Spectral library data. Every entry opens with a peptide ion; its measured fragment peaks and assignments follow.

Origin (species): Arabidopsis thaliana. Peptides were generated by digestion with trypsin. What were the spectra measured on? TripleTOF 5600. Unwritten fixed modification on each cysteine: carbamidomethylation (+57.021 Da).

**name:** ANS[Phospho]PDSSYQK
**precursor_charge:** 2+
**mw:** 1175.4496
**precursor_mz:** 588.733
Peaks
- 112.050; 13%
- 113.063; 9%
- 129.099; 11%
- 136.073; 13% immonium Y
- 147.114; 25% y1
- 152.054; 9%
- 158.087; 9%
- 186.088; 11% b2
- 213.085; 11%
- 255.106; 19% b3-H3PO4
- 257.159; 21%
- 258.143; 21% y2-NH3
- 282.106; 25%
- 284.119; 13%
- 324.114; 21%
- 349.180; 29%
- 385.165; 13%
- 403.182; 13%
- 438.173; 15%
- 438.239; 17% y3
- 447.206; 36% y8-H3PO4^2+
- 464.202; 13%
- 466.213; 17%
- 531.225; 17%
- 539.251; 34%
- 539.748; 100% precursor-H3PO4^2+
- 579.724; 15% precursor-H2O^2+
- 593.249; 34%
- 594.260; 35%
- 612.291; 28% y5
- 692.318; 27%
- 727.326; 37% y6
- 750.319; 4%
- 786.298; 6%
- 793.365; 15%
- 794.369; 38%
- 806.366; 6% y7-H2O
- 824.384; 76% y7
- 893.398; 17% y8-H3PO4
- 905.379; 6%
- 921.390; 4%
- 990.454; 4%
- 991.378; 17% y8
- 994.347; 4%
- 1033.446; 4%
- 1035.477; 6%
END
Probability correct: 0.99